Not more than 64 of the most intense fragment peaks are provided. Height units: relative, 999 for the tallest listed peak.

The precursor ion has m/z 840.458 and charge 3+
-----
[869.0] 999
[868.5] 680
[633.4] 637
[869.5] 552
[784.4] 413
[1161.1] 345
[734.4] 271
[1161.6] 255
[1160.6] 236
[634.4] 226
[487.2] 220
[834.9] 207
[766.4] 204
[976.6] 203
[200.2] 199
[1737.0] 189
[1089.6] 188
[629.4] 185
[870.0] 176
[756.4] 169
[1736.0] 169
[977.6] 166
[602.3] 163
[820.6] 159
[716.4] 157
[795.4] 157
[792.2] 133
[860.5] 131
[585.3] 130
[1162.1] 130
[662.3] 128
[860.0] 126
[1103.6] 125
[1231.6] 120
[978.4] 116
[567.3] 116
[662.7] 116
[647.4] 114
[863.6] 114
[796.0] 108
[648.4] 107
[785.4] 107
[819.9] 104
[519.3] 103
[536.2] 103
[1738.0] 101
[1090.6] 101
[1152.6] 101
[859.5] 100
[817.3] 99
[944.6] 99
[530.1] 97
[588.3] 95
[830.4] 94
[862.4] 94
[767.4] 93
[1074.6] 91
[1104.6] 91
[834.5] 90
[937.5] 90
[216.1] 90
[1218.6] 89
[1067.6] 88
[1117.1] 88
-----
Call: AKSSTATHPPGPAVQLNKTPSSSKK 99%
Modifications: none
Chemical formula: C108H183N33O36
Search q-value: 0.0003
Neutral mass: 2518.352 Da
Stretches of unproven order: A1-K2, S4-T7, P10-A13, V14-Q15, S21-K25
Assignments:
536.2	y5
633.4	y6 +P
734.4	y7 +T
862.4	y8 +K
976.6	y9 +N
1089.6	y10 +L
819.9	y16++
1736.0	y17 +P
868.5	y17++
937.5	y18++ +H
1117.1	y22++
1161.1	y23++ +S
200.2	b2 +AK
647.4	b7
784.4	b8 +H
602.3	b13++
662.3	b20+++
519.3	y5-NH3
859.5	y17-H2O++
629.4	b7-H2O
766.4	b8-H2O
756.4	a8
834.5	p-H2O+++
634.4	y6 13C
785.4	b8 13C
1090.6	y10 13C
1737.0	y17 13C

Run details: Organism of origin: Homo sapiens. Sample conditions: strain: HEK293A; material: cells; genotype: co-transfected NTD-RRP1B and CTD-PP1g split TurboID; treatment: biotin labeling; time: 4 h biotin labeling; extract: streptavidin affinity purification, on-bead digestion. Peptides were generated by digestion with trypsin. The fragmentation method was HCD, and the measurements were made on LTQ Orbitrap. Fragment m/z values are accurate only to about 0.5.